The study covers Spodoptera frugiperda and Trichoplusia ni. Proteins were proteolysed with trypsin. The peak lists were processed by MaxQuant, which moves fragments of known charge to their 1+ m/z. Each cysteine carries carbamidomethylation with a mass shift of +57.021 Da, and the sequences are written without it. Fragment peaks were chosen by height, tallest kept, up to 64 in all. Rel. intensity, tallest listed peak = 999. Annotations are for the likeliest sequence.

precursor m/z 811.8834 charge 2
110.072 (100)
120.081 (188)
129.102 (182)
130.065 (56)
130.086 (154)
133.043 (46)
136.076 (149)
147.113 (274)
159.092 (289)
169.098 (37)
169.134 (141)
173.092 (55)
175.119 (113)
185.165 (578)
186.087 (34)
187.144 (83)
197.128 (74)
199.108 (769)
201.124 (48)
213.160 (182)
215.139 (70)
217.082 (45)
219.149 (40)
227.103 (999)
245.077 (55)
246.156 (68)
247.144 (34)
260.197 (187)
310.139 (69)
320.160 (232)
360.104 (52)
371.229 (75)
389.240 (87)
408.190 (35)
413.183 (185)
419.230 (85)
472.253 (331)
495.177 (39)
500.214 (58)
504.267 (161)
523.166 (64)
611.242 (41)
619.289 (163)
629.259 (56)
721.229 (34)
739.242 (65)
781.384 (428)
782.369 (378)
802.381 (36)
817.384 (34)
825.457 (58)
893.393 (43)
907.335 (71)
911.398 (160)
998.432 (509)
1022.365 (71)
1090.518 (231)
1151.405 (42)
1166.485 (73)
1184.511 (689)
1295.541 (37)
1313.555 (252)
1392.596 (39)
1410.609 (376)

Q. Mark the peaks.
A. {"y1-H2O": 129.102, "y1-NH3": 130.086, "immonium Y": 136.076, "y1": 147.113, "immonium W": 159.092, "VP-CO internal": 169.134, "a2": 185.165, "VP internal": 197.128, "PE-CO internal": 199.108, "b2": 213.160, "SE internal": 217.082, "PE internal": 227.103, "DE internal": 245.077, "y2": 260.197, "DDE internal": 360.104, "y3-H2O": 371.229, "y3": 389.240, "PEW internal": 413.183, "PEWS internal": 500.214, "y4": 504.267, "EYDD internal": 523.166, "y5": 619.289, "PEWSE internal": 629.259, "y7-H2O": 893.393, "y7": 911.398, "y8": 998.432, "y9": 1184.511, "y10-H2O": 1295.541, "y10": 1313.555, "y11-H2O": 1392.596, "y11": 1410.609}

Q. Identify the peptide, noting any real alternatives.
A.
1. IVPEWSEYDDEIK | 99%

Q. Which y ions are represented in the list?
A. y1, y2, y3, y4, y5, y7, y8, y9, y10 and y11.

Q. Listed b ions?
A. b2.

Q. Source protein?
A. UDP-glucose:glycoprotein glucosyltransferase (LOC118262403, A0A9R0CUB4, Spodoptera frugiperda), residues 1516 to 1528; it is shared, with other genes numbering 1.

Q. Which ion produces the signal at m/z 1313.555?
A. The m/z 1313.555 peak is y10, meaning the last 10 residues (EWSEYDDEIK), charge 1+.